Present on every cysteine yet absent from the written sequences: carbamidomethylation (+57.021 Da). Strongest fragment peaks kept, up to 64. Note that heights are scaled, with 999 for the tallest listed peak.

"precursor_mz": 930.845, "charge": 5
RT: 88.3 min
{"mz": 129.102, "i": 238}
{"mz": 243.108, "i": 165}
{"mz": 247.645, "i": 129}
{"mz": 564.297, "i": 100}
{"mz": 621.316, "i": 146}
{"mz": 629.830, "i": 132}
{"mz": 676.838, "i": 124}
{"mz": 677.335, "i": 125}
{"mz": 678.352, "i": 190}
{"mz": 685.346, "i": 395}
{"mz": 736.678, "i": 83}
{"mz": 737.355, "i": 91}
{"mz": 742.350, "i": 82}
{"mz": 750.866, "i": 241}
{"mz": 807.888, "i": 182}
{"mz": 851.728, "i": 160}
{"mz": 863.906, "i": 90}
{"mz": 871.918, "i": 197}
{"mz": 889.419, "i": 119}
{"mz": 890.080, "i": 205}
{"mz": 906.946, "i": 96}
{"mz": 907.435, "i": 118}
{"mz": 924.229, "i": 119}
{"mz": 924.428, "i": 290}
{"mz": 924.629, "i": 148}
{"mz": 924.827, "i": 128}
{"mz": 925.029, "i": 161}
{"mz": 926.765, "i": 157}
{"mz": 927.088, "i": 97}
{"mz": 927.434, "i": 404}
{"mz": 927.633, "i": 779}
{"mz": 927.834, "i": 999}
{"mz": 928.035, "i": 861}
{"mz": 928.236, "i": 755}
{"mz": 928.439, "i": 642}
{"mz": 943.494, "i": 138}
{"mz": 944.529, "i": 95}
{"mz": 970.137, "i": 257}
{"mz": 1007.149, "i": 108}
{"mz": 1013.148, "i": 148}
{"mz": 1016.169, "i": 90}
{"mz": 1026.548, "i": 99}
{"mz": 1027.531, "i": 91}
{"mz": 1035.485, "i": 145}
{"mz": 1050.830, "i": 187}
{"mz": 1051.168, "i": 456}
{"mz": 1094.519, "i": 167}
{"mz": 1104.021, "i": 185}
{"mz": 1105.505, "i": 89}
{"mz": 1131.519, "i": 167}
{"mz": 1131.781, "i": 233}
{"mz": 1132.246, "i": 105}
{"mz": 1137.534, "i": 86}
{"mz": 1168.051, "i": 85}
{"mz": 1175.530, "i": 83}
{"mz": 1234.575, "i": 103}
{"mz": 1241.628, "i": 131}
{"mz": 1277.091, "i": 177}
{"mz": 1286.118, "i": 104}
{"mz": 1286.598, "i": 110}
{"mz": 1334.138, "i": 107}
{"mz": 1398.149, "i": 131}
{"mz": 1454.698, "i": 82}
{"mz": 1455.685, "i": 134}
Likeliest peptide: KCLRPEELTNQMNQIEISMQHEQLEESFQELVEDYRR
Certainty: 0.90
Modifications: only the fixed ones; Monoisotopic mass: 4649.1949 Da; Cleavages seen: 15 of 36; Taxon: Homo sapiens; Neutral mass: 4649.189 Da; Residues whose order the peaks leave open: K1-L8, S18-M19, E22-Q23, L24-D34, Y35-R37
Labelled peaks: 247.645 (y3^2), 564.297 (b9^2), 621.316 (b10^2), 676.838 (b11-NH3^2), 677.335 (b11-NH3^2 13C), 685.346 (b11^2), 742.350 (b12-NH3^2), 750.866 (b12^2), 807.888 (b13^2), 851.728 (y20^3), 871.918 (b14^2), 889.419 (y21^3), 906.946 (y14^2), 927.434 (p-NH3^5), 927.633 (p-NH3^5 13C), 927.834 (p-NH3^5 13C2), 928.035 (p-NH3^5 13C3), 970.137 (y23^3), 1026.548 (b8), 1035.485 (y16^2), 1050.830 (y25^3), 1051.168 (y25^3 13C), 1094.519 (y26^3), 1104.021 (y17^2), 1168.051 (y18^2), 1241.628 (b10), 1277.091 (y20^2), 1398.149 (y22^2), 1454.698 (y23^2)

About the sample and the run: The sample analysed here came from Homo sapiens. Experimental condition: extract: whole proteome; method: triplex SILAC (light/medium/heavy), basic reversed-phase fractionation, Q Exactive; silac mix: light lenalidomide 1 uM, medium lenalidomide 10 uM, heavy DMSO; fraction: 10. enzyme=trypsin. Peptides were fragmented with HCD.